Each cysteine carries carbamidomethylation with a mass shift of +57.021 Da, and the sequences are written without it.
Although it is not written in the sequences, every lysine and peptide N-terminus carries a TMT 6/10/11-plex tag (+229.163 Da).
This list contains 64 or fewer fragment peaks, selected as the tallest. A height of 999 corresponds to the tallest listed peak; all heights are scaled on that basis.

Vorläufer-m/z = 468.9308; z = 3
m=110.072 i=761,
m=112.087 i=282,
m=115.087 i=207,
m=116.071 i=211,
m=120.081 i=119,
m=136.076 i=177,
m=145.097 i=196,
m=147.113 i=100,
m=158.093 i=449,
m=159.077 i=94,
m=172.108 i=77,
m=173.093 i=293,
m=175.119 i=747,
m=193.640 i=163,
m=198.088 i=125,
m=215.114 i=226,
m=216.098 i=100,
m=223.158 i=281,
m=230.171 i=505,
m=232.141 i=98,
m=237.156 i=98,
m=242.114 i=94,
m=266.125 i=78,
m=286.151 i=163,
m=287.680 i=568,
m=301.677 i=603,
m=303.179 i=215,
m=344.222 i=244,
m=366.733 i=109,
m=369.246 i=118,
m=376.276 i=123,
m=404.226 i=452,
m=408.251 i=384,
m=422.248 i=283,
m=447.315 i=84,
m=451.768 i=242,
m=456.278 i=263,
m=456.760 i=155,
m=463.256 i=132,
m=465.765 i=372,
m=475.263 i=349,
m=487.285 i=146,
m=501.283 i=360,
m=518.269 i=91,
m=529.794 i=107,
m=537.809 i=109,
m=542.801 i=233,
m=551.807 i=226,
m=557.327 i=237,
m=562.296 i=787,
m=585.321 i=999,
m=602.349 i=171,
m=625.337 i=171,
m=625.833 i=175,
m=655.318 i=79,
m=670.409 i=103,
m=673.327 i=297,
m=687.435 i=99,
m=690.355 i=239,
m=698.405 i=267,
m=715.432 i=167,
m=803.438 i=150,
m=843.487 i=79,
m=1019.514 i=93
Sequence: RSELQSATAGR 99%
Formula: C54[13C]4H102N19[15N]O20; Calculated mass: 1403.7684 Da; Error: +1.6 ppm; Cleavages seen: 10 of 10
Marked peaks: R-NH3 immonium 112.087; internal AT-CO 145.097; y1-NH3 158.093; internal SA 159.077; internal AT 173.093; y1 175.119; b1++ 193.640; internal QS-H2O 198.088; y2-NH3 215.114; internal QS 216.098; cleaved tag 230.171; y2 232.141; b2++ 237.156; y3-NH3 286.151; b3++ 301.677; y3 303.179; y4 404.226; b5++ 422.248; b2-NH3 456.278; b6-H2O++ 456.760; precursor-NH3+++ 463.256; b6++ 465.765; y5 475.263; b7++ 501.283; b8-H2O++ 542.801; b8++ 551.807; y6 562.296; b3-NH3 585.321; b3 602.349; y7-NH3 673.327; a4 687.435; y7 690.355; b4-NH3 698.405; b4 715.432; y8 803.438; b5 843.487; y10 1019.514

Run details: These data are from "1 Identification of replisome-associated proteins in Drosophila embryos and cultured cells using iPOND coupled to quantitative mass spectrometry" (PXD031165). This sample is of Drosophila melanogaster origin. Experimental condition: extract: iPOND streptavidin pull-down of EdU-labelled nascent chromatin; multiplexed conditions: EdU pulse and thymidine chase replicates. Enzymatic digestion was performed using trypsin. Ions fragmented via HCD.